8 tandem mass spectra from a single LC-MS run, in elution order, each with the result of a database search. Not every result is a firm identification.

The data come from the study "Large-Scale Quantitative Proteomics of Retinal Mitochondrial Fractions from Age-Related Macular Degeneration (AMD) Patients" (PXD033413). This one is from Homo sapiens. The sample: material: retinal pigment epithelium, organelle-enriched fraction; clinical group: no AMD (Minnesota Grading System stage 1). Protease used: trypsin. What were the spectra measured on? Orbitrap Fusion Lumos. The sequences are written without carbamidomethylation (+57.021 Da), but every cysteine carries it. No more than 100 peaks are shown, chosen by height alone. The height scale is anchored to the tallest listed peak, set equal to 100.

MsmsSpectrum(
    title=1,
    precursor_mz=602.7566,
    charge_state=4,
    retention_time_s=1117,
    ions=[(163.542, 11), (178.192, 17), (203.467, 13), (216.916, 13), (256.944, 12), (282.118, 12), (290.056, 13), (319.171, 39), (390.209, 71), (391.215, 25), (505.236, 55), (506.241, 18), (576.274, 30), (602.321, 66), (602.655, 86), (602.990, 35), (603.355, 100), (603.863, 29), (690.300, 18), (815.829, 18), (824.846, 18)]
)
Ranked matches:
#1 ENEDGKEKEEENTDANADAGSR | 0.60
Peak labels:
mz,ion
390.21,y4
505.24,y5
319.17,y3
576.27,y6
391.22,y4 isotope
506.24,y5 isotope
815.83,b14-NH3(2+)

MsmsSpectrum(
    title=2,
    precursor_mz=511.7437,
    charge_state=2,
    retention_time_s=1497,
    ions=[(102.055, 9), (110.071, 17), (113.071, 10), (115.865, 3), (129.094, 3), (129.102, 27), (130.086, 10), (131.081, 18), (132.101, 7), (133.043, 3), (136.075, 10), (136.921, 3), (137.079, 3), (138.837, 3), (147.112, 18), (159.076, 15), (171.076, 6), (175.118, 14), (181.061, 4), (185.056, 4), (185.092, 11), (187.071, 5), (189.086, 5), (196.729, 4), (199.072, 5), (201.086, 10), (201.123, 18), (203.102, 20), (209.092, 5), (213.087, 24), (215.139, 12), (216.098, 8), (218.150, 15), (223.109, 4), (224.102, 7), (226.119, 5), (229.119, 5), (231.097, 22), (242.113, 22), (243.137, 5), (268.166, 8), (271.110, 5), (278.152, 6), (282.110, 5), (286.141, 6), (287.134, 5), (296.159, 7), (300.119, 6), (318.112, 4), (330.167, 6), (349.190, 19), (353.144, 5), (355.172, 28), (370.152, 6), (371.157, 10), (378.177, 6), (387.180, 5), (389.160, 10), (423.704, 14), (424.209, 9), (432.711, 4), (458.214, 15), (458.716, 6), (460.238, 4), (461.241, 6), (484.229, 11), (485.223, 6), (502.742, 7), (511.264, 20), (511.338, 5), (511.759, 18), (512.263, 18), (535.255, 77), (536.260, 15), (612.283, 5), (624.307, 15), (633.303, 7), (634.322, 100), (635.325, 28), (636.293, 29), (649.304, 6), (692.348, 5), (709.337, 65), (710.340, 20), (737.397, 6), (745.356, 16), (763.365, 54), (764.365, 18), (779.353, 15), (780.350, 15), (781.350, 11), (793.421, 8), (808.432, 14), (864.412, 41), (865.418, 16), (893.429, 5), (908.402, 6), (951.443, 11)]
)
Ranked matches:
#1 ASTEVGEMAK | 0.99
Monoisotopic mass: 1021.4750 Da
Peak labels:
mz,ion
634.32,y6
535.26,y5
763.37,y7
864.41,y8
635.33,y6 isotope
129.10,y1-H2O
213.09,internal-TE-H2O
242.11,b3-H2O
231.10,internal-TE
203.10,internal-TE-CO
349.19,y3
131.08,a2
147.11,y1
764.37,y7 isotope
201.12,y2-NH3
865.42,y8 isotope
745.36,y7-H2O
536.26,y5 isotope
218.15,y2
159.08,b2
423.70,y8-H2O(2+)
951.44,y9
371.16,b4-H2O
130.09,y1-NH3
424.21,y8-H2O(2+) isotope
102.06,E immonium
502.74,parent-H2O(2+)
171.08,internal-ST-H2O
330.17,internal-TEV
286.14,internal-EVG
189.09,internal-ST
229.12,internal-EV
187.07,internal-GE
432.71,y8(2+)
318.11,internal-GEM

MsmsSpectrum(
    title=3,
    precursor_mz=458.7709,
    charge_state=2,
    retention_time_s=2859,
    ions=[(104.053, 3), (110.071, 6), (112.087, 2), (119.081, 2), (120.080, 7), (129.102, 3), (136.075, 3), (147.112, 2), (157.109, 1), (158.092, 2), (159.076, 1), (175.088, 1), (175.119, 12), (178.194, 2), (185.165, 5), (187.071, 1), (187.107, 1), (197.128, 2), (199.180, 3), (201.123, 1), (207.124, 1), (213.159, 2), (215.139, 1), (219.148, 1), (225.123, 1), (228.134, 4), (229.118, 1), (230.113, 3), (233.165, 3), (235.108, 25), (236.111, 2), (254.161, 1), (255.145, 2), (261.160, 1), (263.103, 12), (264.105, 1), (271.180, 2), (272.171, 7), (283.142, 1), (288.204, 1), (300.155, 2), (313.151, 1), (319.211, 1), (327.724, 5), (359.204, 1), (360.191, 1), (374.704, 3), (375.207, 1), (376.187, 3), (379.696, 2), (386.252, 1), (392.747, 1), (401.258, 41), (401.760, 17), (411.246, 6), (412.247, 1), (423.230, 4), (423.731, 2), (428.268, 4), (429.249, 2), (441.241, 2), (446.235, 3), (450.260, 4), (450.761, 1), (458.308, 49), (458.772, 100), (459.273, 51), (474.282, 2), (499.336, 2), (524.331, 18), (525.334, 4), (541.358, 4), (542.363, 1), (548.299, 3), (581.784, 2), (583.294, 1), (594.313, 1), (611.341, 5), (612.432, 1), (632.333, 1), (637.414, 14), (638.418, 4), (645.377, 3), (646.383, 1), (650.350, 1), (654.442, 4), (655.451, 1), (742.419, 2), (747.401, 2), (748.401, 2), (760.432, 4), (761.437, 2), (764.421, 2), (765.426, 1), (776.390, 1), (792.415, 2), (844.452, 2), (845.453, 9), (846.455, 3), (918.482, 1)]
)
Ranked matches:
#1 DFLLRPR | 0.99
Monoisotopic mass: 915.5290 Da
Peak labels:
mz,ion
458.77,parent(2+)
459.27,parent(2+) isotope
401.26,y6(2+)
235.11,a2
524.33,y4-NH3
401.76,y6(2+) isotope
637.41,y5-NH3
263.10,b2
175.12,y1
272.17,y2
120.08,F immonium
411.25,y3-NH3
327.72,y5(2+)
638.42,y5-NH3 isotope
525.33,y4-NH3 isotope
450.26,parent-NH3(2+)
541.36,y4
428.27,y3
654.44,y5
376.19,b3
233.17,internal-FL-CO
645.38,b5
236.11,a2 isotope
112.09,R-NH3 immonium
271.18,y4(2+)
158.09,y1-NH3
255.15,y2-NH3
742.42,b6
261.16,internal-FL
646.38,b5 isotope
542.36,y4 isotope
319.21,y5-NH3(2+)
254.16,y2-H2O
412.25,y3-NH3 isotope
392.75,y6-NH3(2+)
450.76,parent-NH3(2+) isotope
264.11,b2 isotope
655.45,y5 isotope
157.11,y1-H2O

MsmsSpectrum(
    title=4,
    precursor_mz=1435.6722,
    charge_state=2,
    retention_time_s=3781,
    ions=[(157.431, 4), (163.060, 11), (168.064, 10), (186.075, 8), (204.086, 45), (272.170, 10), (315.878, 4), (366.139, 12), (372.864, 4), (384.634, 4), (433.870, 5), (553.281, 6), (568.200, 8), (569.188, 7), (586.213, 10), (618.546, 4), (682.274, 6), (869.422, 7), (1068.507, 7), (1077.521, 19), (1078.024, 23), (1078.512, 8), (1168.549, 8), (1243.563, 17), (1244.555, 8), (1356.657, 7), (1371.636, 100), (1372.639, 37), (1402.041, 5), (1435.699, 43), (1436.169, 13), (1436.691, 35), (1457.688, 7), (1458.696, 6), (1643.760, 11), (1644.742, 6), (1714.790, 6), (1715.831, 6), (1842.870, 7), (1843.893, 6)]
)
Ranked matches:
#1 ANDDSTIPLTGAAGETLGTSEGTSAGSHPR | 0.90
Monoisotopic mass: 2869.3326 Da
Peak labels:
mz,ion
1078.02,y23(2+) isotope
1077.52,y23(2+)
1243.56,y13
1643.76,y17
272.17,y2
586.21,b6-H2O
1168.55,y12-H2O
1068.51,y23-H2O(2+)
869.42,y9
1842.87,y20
1457.69,y15
1356.66,y14
1458.70,y15 isotope
1714.79,y18
553.28,y5

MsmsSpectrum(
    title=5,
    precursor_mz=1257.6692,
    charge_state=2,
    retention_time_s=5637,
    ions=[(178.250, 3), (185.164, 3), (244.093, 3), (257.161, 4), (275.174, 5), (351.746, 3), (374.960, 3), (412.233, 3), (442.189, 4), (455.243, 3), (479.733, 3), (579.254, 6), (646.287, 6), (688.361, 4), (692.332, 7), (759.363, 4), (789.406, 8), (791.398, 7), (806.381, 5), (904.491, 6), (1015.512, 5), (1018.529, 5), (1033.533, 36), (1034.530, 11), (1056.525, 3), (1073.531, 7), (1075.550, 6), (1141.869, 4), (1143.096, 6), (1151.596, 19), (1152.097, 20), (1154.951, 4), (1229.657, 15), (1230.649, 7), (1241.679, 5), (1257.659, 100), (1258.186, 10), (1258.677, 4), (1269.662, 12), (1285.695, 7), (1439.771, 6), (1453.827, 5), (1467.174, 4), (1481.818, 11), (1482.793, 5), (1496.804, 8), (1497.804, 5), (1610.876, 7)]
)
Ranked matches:
#1 VIPSQEHLNGPLPVPFTNGEIQK | 0.90
Monoisotopic mass: 2513.3278 Da
Peak labels:
mz,ion
1033.53,y9
1152.10,y21(2+) isotope
1151.60,y21(2+)
1229.66,y11
1481.82,b14
1034.53,y9 isotope
1496.80,y14
789.41,y7
1285.70,b12
1610.88,y15
791.40,b7
692.33,internal-PSQEHL
1439.77,y13
646.29,internal-PFTNGE
904.49,b8
1075.55,b10
1143.10,y21-NH3(2+)
579.25,internal-PSQEH
1018.53,b9
1453.83,a14
1015.51,y9-H2O
275.17,y2
1497.80,y14 isotope
257.16,y2-H2O
688.36,y6
185.16,a2

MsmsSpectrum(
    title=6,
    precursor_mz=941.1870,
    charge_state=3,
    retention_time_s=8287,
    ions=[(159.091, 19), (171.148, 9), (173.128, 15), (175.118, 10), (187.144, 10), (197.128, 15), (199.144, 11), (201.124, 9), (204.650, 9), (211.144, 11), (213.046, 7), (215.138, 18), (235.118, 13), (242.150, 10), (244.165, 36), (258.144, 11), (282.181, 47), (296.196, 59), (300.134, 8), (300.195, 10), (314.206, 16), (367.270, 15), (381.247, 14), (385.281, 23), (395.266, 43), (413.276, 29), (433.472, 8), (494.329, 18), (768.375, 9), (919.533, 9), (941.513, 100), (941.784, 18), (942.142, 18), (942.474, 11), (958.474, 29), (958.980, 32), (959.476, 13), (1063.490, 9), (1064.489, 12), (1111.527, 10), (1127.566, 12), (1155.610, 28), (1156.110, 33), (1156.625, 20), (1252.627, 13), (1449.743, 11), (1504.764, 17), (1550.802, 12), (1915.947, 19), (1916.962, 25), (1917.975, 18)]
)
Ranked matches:
#1 LTVVVPLAIPHMTSENTVLQGYTIPK | 0.90
Monoisotopic mass: 2820.5459 Da
Peak labels:
mz,ion
296.20,b3-H2O
282.18,internal-PLA
395.27,b4-H2O
244.17,y2
1156.11,y21(2+) isotope
958.98,y17(2+) isotope
958.47,y17(2+)
413.28,b4
1155.61,y21(2+)
1916.96,y17 isotope
385.28,a4
1915.95,y17
494.33,b5-H2O
1917.98,y17 2nd isotope
215.14,b2
314.21,b3
197.13,b2-H2O
173.13,internal-TV-CO
381.25,internal-VPLA
959.48,y17(2+) 2nd isotope
235.12,internal-PH
1550.80,y14
1449.74,y13
199.14,internal-VV
211.14,internal-PL
187.14,a2
242.15,internal-LQ
919.53,y8
171.15,internal-VV-CO
201.12,internal-TV

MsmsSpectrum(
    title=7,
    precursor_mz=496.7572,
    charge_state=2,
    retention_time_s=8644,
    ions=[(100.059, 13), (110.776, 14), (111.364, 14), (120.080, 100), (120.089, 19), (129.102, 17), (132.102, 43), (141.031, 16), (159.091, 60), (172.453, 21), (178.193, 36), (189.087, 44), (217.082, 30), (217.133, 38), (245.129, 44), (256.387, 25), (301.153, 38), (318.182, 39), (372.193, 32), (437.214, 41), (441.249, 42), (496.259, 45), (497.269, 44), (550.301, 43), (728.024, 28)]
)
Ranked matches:
#1 SEPFLTWL | 0.90
Monoisotopic mass: 991.5015 Da
Peak labels:
mz,ion
120.08,F immonium
159.09,W immonium
189.09,a2
132.10,y1
318.18,y2
217.08,b2

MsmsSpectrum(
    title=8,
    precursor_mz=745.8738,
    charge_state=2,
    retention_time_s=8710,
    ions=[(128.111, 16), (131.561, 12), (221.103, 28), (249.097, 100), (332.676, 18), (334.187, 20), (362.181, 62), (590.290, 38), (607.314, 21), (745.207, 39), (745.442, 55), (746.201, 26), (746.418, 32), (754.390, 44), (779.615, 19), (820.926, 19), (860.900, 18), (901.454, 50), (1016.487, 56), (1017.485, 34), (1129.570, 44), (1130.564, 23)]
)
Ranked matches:
#1 [Gln->pyro-Glu]-QHLLDFFDIFGR | 0.99
Monoisotopic mass: 1489.7354 Da
Peak labels:
mz,ion
249.10,b2
362.18,b3
1016.49,y8
901.45,y7
754.39,y6
1129.57,y9
590.29,b5
1017.49,y8 isotope
221.10,a2
607.31,y5
334.19,a3